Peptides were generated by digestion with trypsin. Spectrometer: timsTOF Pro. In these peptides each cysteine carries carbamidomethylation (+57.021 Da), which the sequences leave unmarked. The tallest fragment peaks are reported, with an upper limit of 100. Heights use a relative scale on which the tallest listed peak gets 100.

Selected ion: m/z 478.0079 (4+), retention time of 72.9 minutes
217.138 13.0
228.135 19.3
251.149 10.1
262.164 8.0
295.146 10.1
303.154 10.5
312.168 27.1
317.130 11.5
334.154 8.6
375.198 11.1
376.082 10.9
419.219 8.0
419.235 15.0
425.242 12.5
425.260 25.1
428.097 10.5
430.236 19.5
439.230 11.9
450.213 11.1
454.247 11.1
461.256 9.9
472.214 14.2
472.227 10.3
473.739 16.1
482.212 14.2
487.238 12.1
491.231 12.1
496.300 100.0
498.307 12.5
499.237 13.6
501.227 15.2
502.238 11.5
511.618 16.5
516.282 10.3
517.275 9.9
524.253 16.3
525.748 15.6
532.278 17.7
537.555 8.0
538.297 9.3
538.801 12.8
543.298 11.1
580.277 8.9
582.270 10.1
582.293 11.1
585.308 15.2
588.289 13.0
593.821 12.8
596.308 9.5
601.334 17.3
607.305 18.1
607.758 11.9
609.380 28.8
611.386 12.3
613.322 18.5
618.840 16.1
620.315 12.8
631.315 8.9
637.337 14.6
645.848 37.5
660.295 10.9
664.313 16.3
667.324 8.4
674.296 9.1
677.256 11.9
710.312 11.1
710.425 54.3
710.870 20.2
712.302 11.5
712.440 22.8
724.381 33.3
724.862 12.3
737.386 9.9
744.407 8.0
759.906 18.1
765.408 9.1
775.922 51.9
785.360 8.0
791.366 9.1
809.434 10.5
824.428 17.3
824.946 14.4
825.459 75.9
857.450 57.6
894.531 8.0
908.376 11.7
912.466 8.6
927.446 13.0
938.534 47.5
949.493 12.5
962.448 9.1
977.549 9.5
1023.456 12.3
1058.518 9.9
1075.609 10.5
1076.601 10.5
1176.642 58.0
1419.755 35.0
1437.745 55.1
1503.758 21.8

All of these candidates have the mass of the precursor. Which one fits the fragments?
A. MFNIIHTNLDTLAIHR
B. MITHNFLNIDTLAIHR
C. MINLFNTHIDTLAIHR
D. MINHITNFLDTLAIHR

C: MINLFNTHIDTLAIHR.

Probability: 0.99
Ions assigned:
- 217.138: a2
- 295.146: y2-NH3
- 375.198: internal NLF
- 425.260: y3
- 454.247: b4-H2O
- 461.256: y8-NH3^2
- 496.300: y4
- 538.297: y9^2
- 609.380: y5
- 637.337: y11-NH3^2
- 645.848: y11^2
- 710.425: y6
- 710.870: y12-NH3^2
- 775.922: y13^2
- 824.428: y14-NH3^2
- 825.459: y7
- 938.534: y8
- 1075.609: y9
- 1176.642: y10
- 1419.755: y12-H2O
- 1437.745: y12